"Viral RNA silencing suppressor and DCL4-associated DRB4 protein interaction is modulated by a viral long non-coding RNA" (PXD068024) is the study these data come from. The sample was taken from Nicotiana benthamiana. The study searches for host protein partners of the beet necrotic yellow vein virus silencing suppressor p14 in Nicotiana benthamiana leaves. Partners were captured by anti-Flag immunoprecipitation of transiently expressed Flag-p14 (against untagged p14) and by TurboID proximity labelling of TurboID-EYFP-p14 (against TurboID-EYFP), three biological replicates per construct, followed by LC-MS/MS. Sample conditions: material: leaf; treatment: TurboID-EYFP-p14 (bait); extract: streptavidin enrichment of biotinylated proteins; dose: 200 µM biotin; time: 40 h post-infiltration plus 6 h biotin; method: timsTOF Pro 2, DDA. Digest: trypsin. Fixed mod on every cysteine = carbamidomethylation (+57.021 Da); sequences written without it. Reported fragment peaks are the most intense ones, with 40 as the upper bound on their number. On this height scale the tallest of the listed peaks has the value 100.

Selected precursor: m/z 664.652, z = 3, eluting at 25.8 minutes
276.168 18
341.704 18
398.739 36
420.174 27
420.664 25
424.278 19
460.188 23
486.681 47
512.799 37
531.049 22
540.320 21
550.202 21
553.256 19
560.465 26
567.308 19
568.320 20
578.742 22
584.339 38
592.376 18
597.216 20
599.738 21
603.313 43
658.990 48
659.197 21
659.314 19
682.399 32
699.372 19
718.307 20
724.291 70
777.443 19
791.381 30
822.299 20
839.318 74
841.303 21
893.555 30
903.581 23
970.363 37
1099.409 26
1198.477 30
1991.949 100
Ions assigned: 276.168 is y2 | 724.291 is y6 | 839.318 is y7 | 970.363 is y8 | 1099.409 is y9 | 550.202 is y9++ | 1198.477 is y10 | 599.738 is y10++ | 584.339 is b5 | 893.555 is b8 | 822.299 is y7-NH3 | 567.308 is b5-NH3 | 777.443 is b7-NH3 | 568.320 is b10-H2O++ | 1991.949 is precursor
Matches:
* IKVENPIVEMDGDEM[Oxidation]TR | 90%
Formula: C82H138N22O31S2
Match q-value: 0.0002